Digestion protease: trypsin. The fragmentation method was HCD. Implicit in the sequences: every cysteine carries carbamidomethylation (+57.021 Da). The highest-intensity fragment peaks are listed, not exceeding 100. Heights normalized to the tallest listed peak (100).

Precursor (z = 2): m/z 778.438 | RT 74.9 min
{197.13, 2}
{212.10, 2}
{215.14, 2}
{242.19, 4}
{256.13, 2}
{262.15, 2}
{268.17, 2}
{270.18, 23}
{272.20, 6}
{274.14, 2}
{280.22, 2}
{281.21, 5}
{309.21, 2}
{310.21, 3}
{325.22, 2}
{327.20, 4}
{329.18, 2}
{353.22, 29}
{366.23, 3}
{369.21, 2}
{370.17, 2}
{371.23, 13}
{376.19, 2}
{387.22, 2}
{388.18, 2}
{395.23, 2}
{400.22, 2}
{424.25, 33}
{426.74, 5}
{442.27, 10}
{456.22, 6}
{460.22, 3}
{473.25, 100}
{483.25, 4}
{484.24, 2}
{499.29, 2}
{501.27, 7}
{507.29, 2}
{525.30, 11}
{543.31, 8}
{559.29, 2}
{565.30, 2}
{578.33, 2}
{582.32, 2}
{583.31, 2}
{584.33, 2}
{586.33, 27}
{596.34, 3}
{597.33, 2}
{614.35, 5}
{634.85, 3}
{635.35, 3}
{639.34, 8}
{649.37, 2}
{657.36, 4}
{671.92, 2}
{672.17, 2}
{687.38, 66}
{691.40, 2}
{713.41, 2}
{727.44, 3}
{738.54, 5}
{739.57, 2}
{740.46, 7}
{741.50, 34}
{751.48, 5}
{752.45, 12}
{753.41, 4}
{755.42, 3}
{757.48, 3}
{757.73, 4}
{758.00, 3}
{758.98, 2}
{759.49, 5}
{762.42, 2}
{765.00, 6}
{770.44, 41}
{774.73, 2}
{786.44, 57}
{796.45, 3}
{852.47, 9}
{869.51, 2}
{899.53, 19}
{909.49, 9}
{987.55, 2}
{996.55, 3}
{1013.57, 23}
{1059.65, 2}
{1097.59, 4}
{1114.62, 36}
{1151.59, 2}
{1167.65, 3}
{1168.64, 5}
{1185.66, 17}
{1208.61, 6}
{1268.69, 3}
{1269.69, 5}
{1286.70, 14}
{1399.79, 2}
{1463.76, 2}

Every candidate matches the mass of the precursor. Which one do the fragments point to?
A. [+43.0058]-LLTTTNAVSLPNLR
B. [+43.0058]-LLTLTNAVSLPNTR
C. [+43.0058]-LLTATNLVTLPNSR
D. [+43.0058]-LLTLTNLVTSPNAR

Answer: C

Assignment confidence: 0.99
Assignments: 197.13 is internal LT-H2O | 212.10 is internal PN | 215.14 is internal LT | 242.19 is a2 | 256.13 is internal TAT-H2O | 262.15 is y2 | 270.18 is b2 | 274.14 is internal TAT | 327.20 is internal NLV | 329.18 is internal TNL | 353.22 is b3-H2O | 371.23 is b3 | 376.19 is y3 | 387.22 is internal LTAT | 388.18 is internal TATN | 400.22 is internal ATNL | 424.25 is b4-H2O | 442.27 is b4 | 456.22 is y4-NH3 | 473.25 is y4 | 507.29 is y9(2+) | 525.30 is b5-H2O | 543.31 is b5 | 584.33 is y11-H2O(2+) | 586.33 is y5 | 634.85 is y12-H2O(2+) | 635.35 is y12-H2O(2+) M+1 | 639.34 is b6-H2O | 657.36 is b6 | 687.38 is y6 | 691.40 is y13-H2O(2+) | 753.41 is b7-NH3 | 770.44 is b7 | 786.44 is y7 | 869.51 is b8 | 899.53 is y8 | 996.55 is y9-NH3 | 1013.57 is y9 | 1097.59 is y10-NH3 | 1114.62 is y10 | 1167.65 is y11-H2O | 1168.64 is y11-NH3 | 1185.66 is y11 | 1268.69 is y12-H2O | 1269.69 is y12-NH3 | 1286.70 is y12 | 1399.79 is y13